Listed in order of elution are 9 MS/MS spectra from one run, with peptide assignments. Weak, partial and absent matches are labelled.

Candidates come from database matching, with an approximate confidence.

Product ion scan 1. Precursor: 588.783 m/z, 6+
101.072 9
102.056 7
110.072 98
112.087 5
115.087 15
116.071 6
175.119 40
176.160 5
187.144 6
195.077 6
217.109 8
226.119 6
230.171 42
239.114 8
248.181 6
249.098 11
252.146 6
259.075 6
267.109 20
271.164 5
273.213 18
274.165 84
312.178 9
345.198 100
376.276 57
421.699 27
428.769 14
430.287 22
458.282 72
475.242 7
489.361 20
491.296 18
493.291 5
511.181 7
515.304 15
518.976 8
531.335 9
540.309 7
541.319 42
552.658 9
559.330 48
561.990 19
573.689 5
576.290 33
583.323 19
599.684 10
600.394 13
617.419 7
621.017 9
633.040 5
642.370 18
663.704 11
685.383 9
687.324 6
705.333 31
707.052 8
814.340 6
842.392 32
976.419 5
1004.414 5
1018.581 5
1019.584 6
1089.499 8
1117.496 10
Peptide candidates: {"(+229.16)-DLTLSTRPEEGC(+57.02)SLHEEDTQ(+0.98)RHETYHR via the M+1 peak": "70%", "(+229.16)-DLTLSTRPEEGC(+57.02)SLHEEDTQRHETYHR via the M+2 peak": "20%"}
Assigned peaks, taking the likeliest candidate:
101.072 9 none
102.056 7 Imm-E
110.072 98 Imm-H
112.087 5 Imm-R-NH3
115.087 15 none
116.071 6 none
175.119 40 y1
176.160 5 none
187.144 6 none
195.077 6 none
217.109 8 none
226.119 6 none
230.171 42 tag ion
239.114 8 int HE-CO
248.181 6 none
249.098 11 int HE-H2O
252.146 6 none
259.075 6 none
267.109 20 int HE
271.164 5 none
273.213 18 none
274.165 84 none
312.178 9 y2
345.198 100 b1
376.276 57 none
421.699 27 y6²⁺
428.769 14 none
430.287 22 a2
458.282 72 b2
475.242 7 y3
489.361 20 none
491.296 18 none
493.291 5 none
511.181 7 int HEED
515.304 15 none
518.976 8 none
531.335 9 a3
540.309 7 none
541.319 42 b3-H2O
552.658 9 none
559.330 48 b3
561.990 19 none
573.689 5 none
576.290 33 y4
583.323 19 none
599.684 10 none
600.394 13 none
617.419 7 none
621.017 9 none
633.040 5 none
642.370 18 none
663.704 11 none
685.383 9 none
687.324 6 y5-H2O
705.333 31 y5
707.052 8 none
814.340 6 none
842.392 32 y6
976.419 5 none
1004.414 5 none
1018.581 5 none
1019.584 6 none
1089.499 8 none
1117.496 10 none

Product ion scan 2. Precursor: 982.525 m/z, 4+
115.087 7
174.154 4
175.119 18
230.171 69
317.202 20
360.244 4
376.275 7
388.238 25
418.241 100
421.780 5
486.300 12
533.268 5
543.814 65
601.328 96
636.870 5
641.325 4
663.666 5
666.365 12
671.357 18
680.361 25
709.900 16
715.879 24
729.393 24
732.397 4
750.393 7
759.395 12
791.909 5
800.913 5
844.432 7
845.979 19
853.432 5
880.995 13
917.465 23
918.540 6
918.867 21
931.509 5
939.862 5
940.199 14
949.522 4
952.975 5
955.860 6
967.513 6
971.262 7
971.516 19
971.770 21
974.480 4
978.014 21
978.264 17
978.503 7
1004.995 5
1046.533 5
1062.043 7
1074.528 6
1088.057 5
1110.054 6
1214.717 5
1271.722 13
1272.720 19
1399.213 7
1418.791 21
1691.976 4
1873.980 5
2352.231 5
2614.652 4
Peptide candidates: {"(+229.16)-SAPK(+229.16)EDDASASTSQSSRAASIFGGAK(+229.16)PVDTAAR via the M+3 peak": "95%"}
Theoretical neutral mass: 3923.0593 Da | Intensity explained: 68% | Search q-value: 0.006 | Protein: Eukaryotic translation initiation factor 4B (Eif4b, Q8BGD9) | Protein positions: 340-372
Assigned peaks:
115.087 7 none
174.154 4 none
175.119 18 y1
230.171 69 tag ion
317.202 20 b1
360.244 4 a2
376.275 7 none
388.238 25 b2
418.241 100 y4
421.780 5 b4²⁺
486.300 12 b5²⁺
533.268 5 y5
543.814 65 b6²⁺
601.328 96 b7²⁺
636.870 5 none
641.325 4 none
663.666 5 none
666.365 12 none
671.357 18 b9-H2O²⁺
680.361 25 b9²⁺
709.900 16 y12²⁺
715.879 24 b10²⁺
729.393 24 y7
732.397 4 none
750.393 7 b11-H2O²⁺
759.395 12 b11²⁺
791.909 5 none
800.913 5 b12-H2O²⁺
844.432 7 b13-H2O²⁺
845.979 19 none
853.432 5 b13²⁺
880.995 13 y16²⁺
917.465 23 b14²⁺
918.540 6 none
918.867 21 none
931.509 5 none
939.862 5 none
940.199 14 none
949.522 4 none
952.975 5 none
955.860 6 none
967.513 6 none
971.262 7 none
971.516 19 none
971.770 21 none
974.480 4 none
978.014 21 none
978.264 17 none
978.503 7 none
1004.995 5 none
1046.533 5 none
1062.043 7 none
1074.528 6 none
1088.057 5 none
1110.054 6 none
1214.717 5 none
1271.722 13 y11
1272.720 19 y11 iso1
1399.213 7 none
1418.791 21 y12
1691.976 4 none
1873.980 5 none
2352.231 5 none
2614.652 4 none

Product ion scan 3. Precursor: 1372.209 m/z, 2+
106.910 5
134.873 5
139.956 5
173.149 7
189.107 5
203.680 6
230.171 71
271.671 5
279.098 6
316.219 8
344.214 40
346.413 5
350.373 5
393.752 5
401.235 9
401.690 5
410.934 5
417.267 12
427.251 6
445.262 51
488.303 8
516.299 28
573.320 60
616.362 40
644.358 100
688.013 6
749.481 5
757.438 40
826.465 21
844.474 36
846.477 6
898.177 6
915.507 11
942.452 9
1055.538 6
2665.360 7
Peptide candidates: {"(+229.16)-NTAGAISAPSESTGTIIC(+57.02)K(+229.16)DEY": "85%"}
Theoretical neutral mass: 2742.3788 Da | Intensity explained: 81% | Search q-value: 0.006 | Protein: Titin (Ttn, A2ASS6) | Protein positions: 22141-22162 | Peptide ends: one end was not made by the enzyme
Assigned peaks:
106.910 5 none
134.873 5 none
139.956 5 none
173.149 7 none
189.107 5 none
203.680 6 none
230.171 71 tag ion
271.671 5 none
279.098 6 none
316.219 8 a1
344.214 40 b1
346.413 5 none
350.373 5 none
393.752 5 none
401.235 9 none
401.690 5 none
410.934 5 none
417.267 12 a2
427.251 6 b2-H2O
445.262 51 b2
488.303 8 a3
516.299 28 b3
573.320 60 b4
616.362 40 a5
644.358 100 b5
688.013 6 none
749.481 5 none
757.438 40 b6
826.465 21 b7-H2O
844.474 36 b7
846.477 6 none
898.177 6 none
915.507 11 b8
942.452 9 none
1055.538 6 none
2665.360 7 none

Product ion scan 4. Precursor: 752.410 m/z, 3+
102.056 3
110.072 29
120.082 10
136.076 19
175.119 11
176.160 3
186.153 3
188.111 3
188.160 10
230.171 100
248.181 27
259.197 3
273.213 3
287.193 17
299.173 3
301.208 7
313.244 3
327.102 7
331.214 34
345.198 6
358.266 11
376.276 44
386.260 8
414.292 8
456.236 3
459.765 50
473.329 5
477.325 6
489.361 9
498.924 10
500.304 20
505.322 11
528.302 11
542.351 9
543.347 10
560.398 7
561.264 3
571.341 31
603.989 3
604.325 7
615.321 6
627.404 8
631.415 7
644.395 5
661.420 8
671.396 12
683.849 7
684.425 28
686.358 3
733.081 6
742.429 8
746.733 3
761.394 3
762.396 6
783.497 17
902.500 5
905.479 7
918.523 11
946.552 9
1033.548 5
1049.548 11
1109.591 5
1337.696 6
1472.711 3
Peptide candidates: {"(+229.16)-GVNAIVYM(+31.99)IDAADREK(+229.16)": "90%"}
Theoretical neutral mass: 2254.2033 Da | Intensity explained: 62% | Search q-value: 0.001 | Protein: ADP-ribosylation factor-like protein 8B (Arl8b, Q9CQW2) | Protein positions: 88-103
Assigned peaks:
102.056 3 Imm-E
110.072 29 none
120.082 10 none
136.076 19 Imm-Y
175.119 11 none
176.160 3 none
186.153 3 none
188.111 3 none
188.160 10 none
230.171 100 tag ion
248.181 27 none
259.197 3 a1
273.213 3 none
287.193 17 b1
299.173 3 int NAI
301.208 7 none
313.244 3 none
327.102 7 int YM(+31.99)
331.214 34 y3²⁺
345.198 6 none
358.266 11 a2
376.276 44 y1
386.260 8 b2
414.292 8 none
456.236 3 none
459.765 50 y6²⁺
473.329 5 none
477.325 6 none
489.361 9 none
498.924 10 none
500.304 20 b3
505.322 11 y2
528.302 11 none
542.351 9 none
543.347 10 a4
560.398 7 none
561.264 3 none
571.341 31 b4
603.989 3 none
604.325 7 none
615.321 6 none
627.404 8 none
631.415 7 none
644.395 5 y3-NH3
661.420 8 y3
671.396 12 none
683.849 7 none
684.425 28 b5
686.358 3 none
733.081 6 none
742.429 8 none
746.733 3 precursor-NH3³⁺
761.394 3 none
762.396 6 none
783.497 17 b6
902.500 5 none
905.479 7 none
918.523 11 y6
946.552 9 b7
1033.548 5 y7
1049.548 11 none
1109.591 5 b8
1337.696 6 b10
1472.711 3 none

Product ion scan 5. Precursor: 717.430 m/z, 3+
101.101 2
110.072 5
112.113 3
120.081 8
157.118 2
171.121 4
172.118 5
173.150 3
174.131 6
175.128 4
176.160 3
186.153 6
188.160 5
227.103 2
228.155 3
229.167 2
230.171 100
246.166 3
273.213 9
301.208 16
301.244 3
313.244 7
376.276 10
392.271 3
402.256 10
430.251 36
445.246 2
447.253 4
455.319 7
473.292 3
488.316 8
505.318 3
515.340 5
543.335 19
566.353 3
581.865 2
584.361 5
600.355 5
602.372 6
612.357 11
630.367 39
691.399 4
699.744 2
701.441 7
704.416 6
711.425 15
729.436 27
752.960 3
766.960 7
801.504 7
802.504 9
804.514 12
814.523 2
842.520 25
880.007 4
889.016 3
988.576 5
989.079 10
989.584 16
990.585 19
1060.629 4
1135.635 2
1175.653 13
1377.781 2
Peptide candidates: {"(+229.16)-AELSVIFADK(+229.16)P(+15.99)EK(+229.16)": "90%"}
Theoretical neutral mass: 2149.2603 Da | Intensity explained: 73% | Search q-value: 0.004 | Protein: Long-chain-fatty-acid--CoA ligase 1 (Acsl1, P41216) | Protein positions: 194-206
Assigned peaks:
101.101 2 none
110.072 5 none
112.113 3 none
120.081 8 Imm-F
157.118 2 none
171.121 4 none
172.118 5 none
173.150 3 none
174.131 6 none
175.128 4 none
176.160 3 none
186.153 6 none
188.160 5 none
227.103 2 none
228.155 3 none
229.167 2 none
230.171 100 tag ion
246.166 3 none
273.213 9 a1
301.208 16 b1
301.244 3 none
313.244 7 none
376.276 10 y1
392.271 3 none
402.256 10 a2
430.251 36 b2
445.246 2 none
447.253 4 none
455.319 7 none
473.292 3 int DK(+229.16)
488.316 8 y4²⁺
505.318 3 y2
515.340 5 a3
543.335 19 b3
566.353 3 none
581.865 2 none
584.361 5 none
600.355 5 y3-H2O
602.372 6 a4
612.357 11 b4-H2O
630.367 39 b4
691.399 4 int FADK(+229.16)
699.744 2 none
701.441 7 a5
704.416 6 none
711.425 15 y8²⁺
729.436 27 b5
752.960 3 none
766.960 7 b10²⁺
801.504 7 none
802.504 9 none
804.514 12 none
814.523 2 a6
842.520 25 b6
880.007 4 none
889.016 3 none
988.576 5 none
989.079 10 none
989.584 16 b7
990.585 19 b7 iso1
1060.629 4 b8
1135.635 2 none
1175.653 13 b9
1377.781 2 none

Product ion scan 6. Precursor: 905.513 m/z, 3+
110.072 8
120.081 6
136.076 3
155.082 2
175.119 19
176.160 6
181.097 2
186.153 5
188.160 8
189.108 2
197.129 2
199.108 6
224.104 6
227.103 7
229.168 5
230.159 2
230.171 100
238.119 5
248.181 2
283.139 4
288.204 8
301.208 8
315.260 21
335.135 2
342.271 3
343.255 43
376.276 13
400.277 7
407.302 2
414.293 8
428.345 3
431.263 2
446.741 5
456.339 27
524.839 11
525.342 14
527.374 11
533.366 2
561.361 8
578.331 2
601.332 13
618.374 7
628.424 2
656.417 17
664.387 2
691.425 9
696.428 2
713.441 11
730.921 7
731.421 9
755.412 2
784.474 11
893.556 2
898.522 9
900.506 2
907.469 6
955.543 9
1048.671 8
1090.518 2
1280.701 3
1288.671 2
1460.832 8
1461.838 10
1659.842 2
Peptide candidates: {"(+229.16)-IIAEGANGPTTPEADK(+229.16)IFLE(+14.02)R": "85%"}
Theoretical neutral mass: 2713.5056 Da | Intensity explained: 68% | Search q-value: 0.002 | Protein: Glutamate dehydrogenase 1, mitochondrial (Glud1, P26443) | Protein positions: 400-420
Assigned peaks:
110.072 8 none
120.081 6 Imm-F
136.076 3 none
155.082 2 int GP
175.119 19 y1
176.160 6 none
181.097 2 int PT-H2O
186.153 5 none
188.160 8 none
189.108 2 none
197.129 2 none
199.108 6 int PT
224.104 6 none
227.103 7 int PE
229.168 5 none
230.159 2 none
230.171 100 tag ion
238.119 5 none
248.181 2 none
283.139 4 none
288.204 8 none
301.208 8 none
315.260 21 a1
335.135 2 none
342.271 3 none
343.255 43 b1
376.276 13 none
400.277 7 none
407.302 2 none
414.293 8 none
428.345 3 a2
431.263 2 y3
446.741 5 none
456.339 27 b2
524.839 11 y6²⁺
525.342 14 y6²⁺ iso1
527.374 11 b3
533.366 2 none
561.361 8 none
578.331 2 y4
601.332 13 none
618.374 7 none
628.424 2 a4
656.417 17 b4
664.387 2 none
691.425 9 none
696.428 2 none
713.441 11 b5
730.921 7 y10²⁺
731.421 9 y10²⁺ iso1
755.412 2 none
784.474 11 b6
893.556 2 none
898.522 9 b7
900.506 2 none
907.469 6 none
955.543 9 b8
1048.671 8 y6
1090.518 2 none
1280.701 3 none
1288.671 2 none
1460.832 8 y10
1461.838 10 y10 iso1
1659.842 2 none

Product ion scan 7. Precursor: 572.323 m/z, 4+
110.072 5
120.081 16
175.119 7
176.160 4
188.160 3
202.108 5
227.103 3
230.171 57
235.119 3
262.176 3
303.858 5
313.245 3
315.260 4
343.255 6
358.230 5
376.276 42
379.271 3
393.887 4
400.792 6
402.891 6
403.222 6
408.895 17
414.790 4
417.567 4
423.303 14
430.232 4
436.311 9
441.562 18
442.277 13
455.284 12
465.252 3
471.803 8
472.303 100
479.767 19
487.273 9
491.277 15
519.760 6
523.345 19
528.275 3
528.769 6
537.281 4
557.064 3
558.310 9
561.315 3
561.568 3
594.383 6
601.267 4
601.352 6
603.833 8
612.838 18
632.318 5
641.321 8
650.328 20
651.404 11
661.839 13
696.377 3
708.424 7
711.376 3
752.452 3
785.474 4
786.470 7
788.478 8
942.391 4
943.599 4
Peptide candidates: {"(+229.16)-LK(+229.16)GADPEDVITGAFK(+229.16) plus a calcium ion in place of two protons (+37.947 Da), site not determined": "90%"}
Assigned peaks:
110.072 5 none
120.081 16 Imm-F
175.119 7 none
176.160 4 none
188.160 3 none
202.108 5 none
227.103 3 none
230.171 57 tag ion
235.119 3 none
262.176 3 y2²⁺
303.858 5 none
313.245 3 none
315.260 4 a1
343.255 6 b1
358.230 5 none
376.276 42 y1
379.271 3 b3²⁺
393.887 4 none
400.792 6 none
402.891 6 none
403.222 6 none
408.895 17 none
414.790 4 b4²⁺
417.567 4 none
423.303 14 none
430.232 4 none
436.311 9 none
441.562 18 none
442.277 13 none
455.284 12 none
465.252 3 none
471.803 8 none
472.303 100 b5²⁺
479.767 19 none
487.273 9 none
491.277 15 none
519.760 6 none
523.345 19 y2
528.275 3 none
528.769 6 none
537.281 4 none
557.064 3 none
558.310 9 none
561.315 3 none
561.568 3 none
594.383 6 y3
601.267 4 none
601.352 6 int K(+229.16)GAD
603.833 8 none
612.838 18 none
632.318 5 none
641.321 8 none
650.328 20 none
651.404 11 y4
661.839 13 b8²⁺
696.377 3 none
708.424 7 none
711.376 3 b9²⁺
752.452 3 y5
785.474 4 none
786.470 7 none
788.478 8 none
942.391 4 none
943.599 4 b5

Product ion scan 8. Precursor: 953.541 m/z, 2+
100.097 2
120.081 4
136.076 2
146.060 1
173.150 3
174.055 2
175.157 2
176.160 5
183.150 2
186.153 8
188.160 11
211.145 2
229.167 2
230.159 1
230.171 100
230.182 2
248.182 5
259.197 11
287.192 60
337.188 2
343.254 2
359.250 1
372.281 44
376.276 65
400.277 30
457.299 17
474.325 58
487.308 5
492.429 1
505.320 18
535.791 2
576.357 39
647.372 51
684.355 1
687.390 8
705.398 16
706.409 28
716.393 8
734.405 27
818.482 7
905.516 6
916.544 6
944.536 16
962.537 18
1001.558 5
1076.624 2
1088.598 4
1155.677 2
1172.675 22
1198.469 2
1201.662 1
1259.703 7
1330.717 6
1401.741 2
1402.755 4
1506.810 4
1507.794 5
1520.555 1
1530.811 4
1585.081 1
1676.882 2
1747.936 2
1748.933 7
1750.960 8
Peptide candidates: {"(+229.16)-GIGW(+3.99)SPLGSLEAEK(+229.16)": "90%"}
Theoretical neutral mass: 1905.0613 Da | Intensity explained: 81% | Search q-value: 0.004 | Protein: Nebulin (Neb, A0A571BF58) | Protein positions: 2416-2429
Assigned peaks:
100.097 2 none
120.081 4 none
136.076 2 none
146.060 1 none
173.150 3 none
174.055 2 none
175.157 2 none
176.160 5 none
183.150 2 int PL-CO
186.153 8 none
188.160 11 none
211.145 2 int PL
229.167 2 none
230.159 1 none
230.171 100 tag ion
230.182 2 none
248.182 5 none
259.197 11 a1
287.192 60 b1
337.188 2 none
343.254 2 none
359.250 1 y1-NH3
372.281 44 a2
376.276 65 y1
400.277 30 b2
457.299 17 b3
474.325 58 none
487.308 5 y2-H2O
492.429 1 none
505.320 18 y2
535.791 2 none
576.357 39 y3
647.372 51 b4
684.355 1 none
687.390 8 y4-H2O
705.398 16 y4
706.409 28 a5
716.393 8 b5-H2O
734.405 27 b5
818.482 7 y5
905.516 6 y6
916.544 6 a7
944.536 16 b7
962.537 18 y7
1001.558 5 b8
1076.624 2 none
1088.598 4 b9
1155.677 2 none
1172.675 22 y9
1198.469 2 none
1201.662 1 none
1259.703 7 y10
1330.717 6 b11
1401.741 2 none
1402.755 4 none
1506.810 4 y12
1507.794 5 none
1520.555 1 none
1530.811 4 b13
1585.081 1 none
1676.882 2 none
1747.936 2 none
1748.933 7 none
1750.960 8 none

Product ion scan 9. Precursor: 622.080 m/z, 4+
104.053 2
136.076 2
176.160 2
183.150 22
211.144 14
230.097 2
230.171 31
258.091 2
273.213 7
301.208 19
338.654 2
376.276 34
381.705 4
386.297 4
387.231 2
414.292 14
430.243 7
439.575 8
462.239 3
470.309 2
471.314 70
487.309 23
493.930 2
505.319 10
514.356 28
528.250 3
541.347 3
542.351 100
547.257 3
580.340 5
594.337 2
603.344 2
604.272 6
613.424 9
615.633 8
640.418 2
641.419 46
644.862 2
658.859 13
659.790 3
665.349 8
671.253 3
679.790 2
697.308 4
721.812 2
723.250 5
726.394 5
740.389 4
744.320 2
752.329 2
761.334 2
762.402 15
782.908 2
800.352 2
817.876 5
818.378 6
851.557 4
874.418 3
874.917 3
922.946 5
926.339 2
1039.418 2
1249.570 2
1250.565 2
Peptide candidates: {"(+229.16)-AIGAVPLIQGEYMIPC(+57.02)EK(+229.16) + a calcium ion in place of two protons (+37.947 Da) (site open)": "90%"}
Assigned peaks:
104.053 2 Imm-M
136.076 2 Imm-Y
176.160 2 none
183.150 22 int PL-CO
211.144 14 int PL
230.097 2 int PC(+57.02)-CO
230.171 31 tag ion
258.091 2 int PC(+57.02)
273.213 7 a1
301.208 19 b1
338.654 2 none
376.276 34 y1
381.705 4 y4²⁺
386.297 4 a2
387.231 2 none
414.292 14 b2
430.243 7 none
439.575 8 none
462.239 3 none
470.309 2 none
471.314 70 b3
487.309 23 y2-H2O
493.930 2 none
505.319 10 y2
514.356 28 a4
528.250 3 none
541.347 3 none
542.351 100 b4
547.257 3 none
580.340 5 none
594.337 2 none
603.344 2 none
604.272 6 none
613.424 9 a5
615.633 8 none
640.418 2 none
641.419 46 b5
644.862 2 none
658.859 13 none
659.790 3 y8-H2O²⁺
665.349 8 y3
671.253 3 none
679.790 2 none
697.308 4 y9²⁺
721.812 2 none
723.250 5 none
726.394 5 none
740.389 4 none
744.320 2 none
752.329 2 y10-H2O²⁺
761.334 2 y10²⁺
762.402 15 y4
782.908 2 none
800.352 2 none
817.876 5 y11²⁺
818.378 6 y11²⁺ iso1
851.557 4 b7
874.418 3 y12²⁺
874.917 3 y12²⁺ iso1
922.946 5 y13²⁺
926.339 2 none
1039.418 2 none
1249.570 2 none
1250.565 2 none

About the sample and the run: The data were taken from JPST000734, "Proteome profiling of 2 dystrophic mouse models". Source species: Mus musculus. Experimental condition: strain: C57BL/6 background; material: tibialis anterior muscle; health: mixed: healthy and Duchenne muscular dystrophy models; time: 80 weeks of age; multiplexed genotypes: wild type, mdx, mdx52 (3 mice each); fraction: IEF fraction 61. Enzymatic digestion was performed using trypsin. Fragmentation was carried out by HCD, with Q Exactive as the instrument.